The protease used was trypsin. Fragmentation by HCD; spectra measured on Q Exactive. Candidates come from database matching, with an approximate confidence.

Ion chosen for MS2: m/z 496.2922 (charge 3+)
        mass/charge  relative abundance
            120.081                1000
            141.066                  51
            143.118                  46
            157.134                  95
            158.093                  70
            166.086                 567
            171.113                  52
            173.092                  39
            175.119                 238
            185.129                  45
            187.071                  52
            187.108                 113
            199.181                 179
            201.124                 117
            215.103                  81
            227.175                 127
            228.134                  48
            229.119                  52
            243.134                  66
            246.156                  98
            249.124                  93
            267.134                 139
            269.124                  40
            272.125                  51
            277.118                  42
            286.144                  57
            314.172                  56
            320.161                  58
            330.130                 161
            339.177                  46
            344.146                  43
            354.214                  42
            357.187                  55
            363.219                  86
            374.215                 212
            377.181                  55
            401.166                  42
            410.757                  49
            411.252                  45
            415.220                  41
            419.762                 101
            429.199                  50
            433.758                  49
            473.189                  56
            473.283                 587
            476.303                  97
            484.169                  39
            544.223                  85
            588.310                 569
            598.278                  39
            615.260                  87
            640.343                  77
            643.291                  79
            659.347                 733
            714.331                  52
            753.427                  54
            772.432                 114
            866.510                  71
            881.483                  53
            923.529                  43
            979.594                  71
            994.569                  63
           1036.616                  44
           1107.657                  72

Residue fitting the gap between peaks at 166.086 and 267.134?
A difference of 101.048 is observed; it matches threonine (T), residue mass 101.048.

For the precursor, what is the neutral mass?
The m/z less the proton mass (1.00728), all multiplied by 3, is 1485.855 Da.

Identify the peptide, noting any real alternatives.
1. ERKPEILLIGATF [99%]

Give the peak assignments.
{"166.086": "y1", "267.134": "y2", "640.343": "b5", "753.427": "b6", "866.510": "b7", "433.758": "b7 2+", "979.594": "b8", "249.124": "y2-H2O", "320.161": "y3-H2O", "377.181": "y4-H2O", "269.124": "b2-NH3", "120.081": "imm F"}

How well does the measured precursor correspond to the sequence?
The m/z should be 496.2924 in theory, so the error is -0.5 ppm.

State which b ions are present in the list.
b5, b6, b7 and b8.

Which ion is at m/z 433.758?
The ion observed at m/z 433.758 is b7 2+. It represents the first 7 residues (ERKPEIL), charge 2+.

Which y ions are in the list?
y1 and y2.